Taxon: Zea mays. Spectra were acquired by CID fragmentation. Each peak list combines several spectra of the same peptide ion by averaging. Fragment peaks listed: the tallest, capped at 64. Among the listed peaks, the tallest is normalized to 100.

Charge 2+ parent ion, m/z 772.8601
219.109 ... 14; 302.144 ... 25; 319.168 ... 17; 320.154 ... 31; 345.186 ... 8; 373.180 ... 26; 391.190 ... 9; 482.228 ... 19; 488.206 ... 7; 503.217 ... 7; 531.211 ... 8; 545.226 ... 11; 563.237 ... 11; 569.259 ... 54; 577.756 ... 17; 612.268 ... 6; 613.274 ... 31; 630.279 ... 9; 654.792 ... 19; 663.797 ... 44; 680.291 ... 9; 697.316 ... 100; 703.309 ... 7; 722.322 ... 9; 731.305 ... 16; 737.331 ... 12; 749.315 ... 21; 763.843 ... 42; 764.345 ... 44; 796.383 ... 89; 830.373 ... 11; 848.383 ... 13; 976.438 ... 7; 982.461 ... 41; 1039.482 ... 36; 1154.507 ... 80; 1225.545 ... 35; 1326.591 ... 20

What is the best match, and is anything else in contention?
AFTAN(deam)GWVQSYGSR, probability 0.99

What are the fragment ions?
m/z 219.109: b2+
m/z 302.144: b3-H2O+
m/z 319.168: y3+
m/z 320.154: b3+
m/z 373.180: b4-H2O+
m/z 391.190: b4+
m/z 482.228: y4+
m/z 488.206: b5-H2O+
m/z 545.226: b6-H2O+
m/z 563.237: b6+
m/z 569.259: y5+
m/z 577.756: y10++
m/z 613.274: y11++
m/z 654.792: y12-H2O++
m/z 663.797: y12++
m/z 680.291: y6-NH3+
m/z 697.316: y6+
m/z 731.305: b7-H2O+
m/z 737.331: y13++
m/z 749.315: b7+
m/z 763.843: prec-H2O++
m/z 764.345: prec-H2O++ iso1
m/z 796.383: y7+
m/z 830.373: b8-H2O+
m/z 848.383: b8+
m/z 976.438: b9+
m/z 982.461: y8+
m/z 1039.482: y9+
m/z 1154.507: y10+
m/z 1225.545: y11+
m/z 1326.591: y12+

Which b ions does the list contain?
b2, b3, b4, b6, b7, b8 and b9.

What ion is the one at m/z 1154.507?
m/z 1154.507: y10+, the last 10 residues (NGWVQSYGSR), charge 1+.

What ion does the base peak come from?
m/z 697.316 is labelled y6+, which refers to the last 6 residues (QSYGSR), charge 1+.

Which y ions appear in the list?
y3, y4, y5, y6, y7, y8, y9, y10, y11, y12 and y13.